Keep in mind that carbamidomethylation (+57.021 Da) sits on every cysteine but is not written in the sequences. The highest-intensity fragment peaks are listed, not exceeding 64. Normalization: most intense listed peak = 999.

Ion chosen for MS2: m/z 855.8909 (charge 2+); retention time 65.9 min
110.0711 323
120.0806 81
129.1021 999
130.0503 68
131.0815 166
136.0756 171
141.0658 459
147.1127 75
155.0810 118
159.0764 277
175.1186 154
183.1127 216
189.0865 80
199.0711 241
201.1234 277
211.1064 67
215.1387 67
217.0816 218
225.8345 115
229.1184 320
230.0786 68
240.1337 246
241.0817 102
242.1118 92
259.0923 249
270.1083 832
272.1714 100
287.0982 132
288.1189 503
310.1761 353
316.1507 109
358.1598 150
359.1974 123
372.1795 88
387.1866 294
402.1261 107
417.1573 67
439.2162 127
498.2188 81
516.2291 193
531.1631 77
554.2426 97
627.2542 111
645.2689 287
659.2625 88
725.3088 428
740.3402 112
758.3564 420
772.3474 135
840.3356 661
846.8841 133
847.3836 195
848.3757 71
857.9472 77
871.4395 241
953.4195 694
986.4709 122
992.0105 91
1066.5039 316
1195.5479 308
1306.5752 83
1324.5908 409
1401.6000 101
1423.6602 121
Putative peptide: ASEVEEILDGNDEKY
Probability correct: 90%
Also possible: none
Modifications: none
Formula: C72H111N17O31
Calculated monoisotopic mass: 1709.7632 Da
Error: +2.4 ppm
Matched intensity: 74%
Bond coverage: 11 of 14
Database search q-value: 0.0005
Protein match: SWI/SNF-related matrix-associated actin-dependent regulator of chromatin subfamily B member 1 (SMARCB1, Q12824)
Location: 93-107
Measured neutral mass: 1709.767 Da
Fragment matches: 310.1761: y(2); 439.2162: y(3); 554.2426: y(4); 725.3088: y(6); 840.3356: y(7); 953.4195: y(8); 1066.5039: y(9); 1195.5479: y(10); 1324.5908: y(11); 1423.6602: y(12); 159.0764: b(2); 288.1189: b(3); 387.1866: b(4); 516.2291: b(5); 645.2689: b(6); 758.3564: b(7); 871.4395: b(8); 986.4709: b(9); 1401.6000: b(13); 1306.5752: y(11)-H2O; 141.0658: b(2)-H2O; 270.1083: b(3)-H2O; 498.2188: b(5)-H2O; 740.3402: b(7)-H2O; 131.0815: a(2); 846.8841: parent-H2O++; 189.0865: internal SE-CO; 199.0711: internal SE-H2O; 201.1234: internal EV-CO; 211.1064: internal EV-H2O; 217.0816: internal SE; 229.1184: internal EV; 230.0786: internal ND; 241.0817: internal EE-H2O; 259.0923: internal EE; 287.0982: internal DGN; 316.1507: internal SEV; 358.1598: internal EVE; 402.1261: internal DGND; 136.0756: immonium Y; 847.3836: parent-H2O++ iso1

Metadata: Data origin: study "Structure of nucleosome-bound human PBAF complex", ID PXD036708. Sample: Homo sapiens. The sample: strain: Expi293F; material: purified recombinant PBAF complex bound to acetylated nucleosome; treatment: DSS cross-linking with ADP-BeF3. Cleaved with trypsin. Acquired on Q Exactive with HCD.